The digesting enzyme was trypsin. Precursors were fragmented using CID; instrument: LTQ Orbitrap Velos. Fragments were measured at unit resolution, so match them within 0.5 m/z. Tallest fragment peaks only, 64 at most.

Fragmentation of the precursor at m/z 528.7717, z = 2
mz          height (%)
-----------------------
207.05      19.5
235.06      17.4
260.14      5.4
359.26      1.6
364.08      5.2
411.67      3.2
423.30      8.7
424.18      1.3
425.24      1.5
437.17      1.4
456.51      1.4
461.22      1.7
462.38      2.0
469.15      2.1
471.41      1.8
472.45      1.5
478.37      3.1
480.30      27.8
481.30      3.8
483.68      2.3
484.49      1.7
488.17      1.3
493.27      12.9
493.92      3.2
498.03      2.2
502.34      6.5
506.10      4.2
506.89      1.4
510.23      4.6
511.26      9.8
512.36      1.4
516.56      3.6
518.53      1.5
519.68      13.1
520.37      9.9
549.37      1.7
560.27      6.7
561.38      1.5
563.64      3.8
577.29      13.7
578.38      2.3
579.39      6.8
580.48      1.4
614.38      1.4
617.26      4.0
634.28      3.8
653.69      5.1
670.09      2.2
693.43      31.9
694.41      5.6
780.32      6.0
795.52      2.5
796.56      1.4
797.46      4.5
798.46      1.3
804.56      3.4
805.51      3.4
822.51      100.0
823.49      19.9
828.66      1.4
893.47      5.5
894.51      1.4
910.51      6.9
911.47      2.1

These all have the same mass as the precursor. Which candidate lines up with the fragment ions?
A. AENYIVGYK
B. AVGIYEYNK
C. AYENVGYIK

Choice C (AYENVGYIK).

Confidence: 99%
Matched peaks:
822.51  y7
693.43  y6
480.30  y4
823.49  y7 isotope
207.05  a2
235.06  b2
577.29  b5
519.68  prec-H2O++
493.27  y8++
423.30  y3
910.51  b8
579.39  y5
560.27  b5-NH3
780.32  b7-NH3
694.41  y6 isotope
893.47  b8-NH3
260.14  y2
364.08  b3
797.46  b7
617.26  b6-NH3
481.30  y4 isotope
634.28  b6
804.56  y7-H2O
478.37  b4
578.38  b5 isotope
911.47  b8 isotope
894.51  b8-NH3 isotope
580.48  y5 isotope
798.46  b7 isotope
424.18  y3 isotope